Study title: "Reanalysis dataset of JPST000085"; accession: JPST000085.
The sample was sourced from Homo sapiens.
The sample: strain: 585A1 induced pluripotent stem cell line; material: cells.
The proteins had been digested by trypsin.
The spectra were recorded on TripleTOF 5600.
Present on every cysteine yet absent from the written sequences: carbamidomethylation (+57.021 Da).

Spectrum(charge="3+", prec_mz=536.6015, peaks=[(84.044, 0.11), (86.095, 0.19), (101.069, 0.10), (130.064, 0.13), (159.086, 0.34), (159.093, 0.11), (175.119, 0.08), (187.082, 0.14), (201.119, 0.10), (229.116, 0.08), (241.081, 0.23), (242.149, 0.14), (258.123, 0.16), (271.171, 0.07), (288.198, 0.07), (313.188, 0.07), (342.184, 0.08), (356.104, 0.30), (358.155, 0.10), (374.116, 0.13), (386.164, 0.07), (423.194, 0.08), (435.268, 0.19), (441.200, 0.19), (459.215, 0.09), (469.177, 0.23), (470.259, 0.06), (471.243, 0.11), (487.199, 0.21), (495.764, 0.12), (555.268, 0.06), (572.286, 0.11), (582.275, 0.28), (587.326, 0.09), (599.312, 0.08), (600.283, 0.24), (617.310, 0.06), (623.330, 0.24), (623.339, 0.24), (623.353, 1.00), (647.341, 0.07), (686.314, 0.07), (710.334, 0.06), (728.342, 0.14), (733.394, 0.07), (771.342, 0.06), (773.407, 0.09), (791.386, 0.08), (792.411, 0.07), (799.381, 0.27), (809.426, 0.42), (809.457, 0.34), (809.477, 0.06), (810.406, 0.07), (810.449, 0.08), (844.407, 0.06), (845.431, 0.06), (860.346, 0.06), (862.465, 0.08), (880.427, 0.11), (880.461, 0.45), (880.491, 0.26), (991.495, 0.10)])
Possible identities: {"EEDLLQAWSTFIR": "high"}
Modifications: none; Chemical formula: C73H110N18O23; Theoretical neutral mass: 1606.7991 Da; Precursor error: -10.2 ppm; Matched intensity: 57%; Cleavages seen: 9 of 12; Species: Homo sapiens; Order taken from the database: E1-D3, S9-T10
Assignments: 623.353 = y5; 880.461 = y7; 809.426 = y6; 356.104 = b3-18; 582.275 = b5-18; 799.381 = b7; 600.283 = b5; 241.081 = b2-18; 487.199 = b4; 86.095 = immonium L/I; 435.268 = y3; 258.123 = int(AW); 728.342 = b6; 242.149 = int(LQ); 374.116 = b3; 495.764 = y8-18^2; 159.093 = immonium W; 84.044 = immonium E-18; 572.286 = a5; 471.243 = int(EDLL); 991.495 = y8-17; 101.069 = immonium Q; 175.119 = y1; 229.116 = int(DL); 288.198 = y2; 271.171 = y2-17; 470.259 = int(DLLQ); 710.334 = b6-18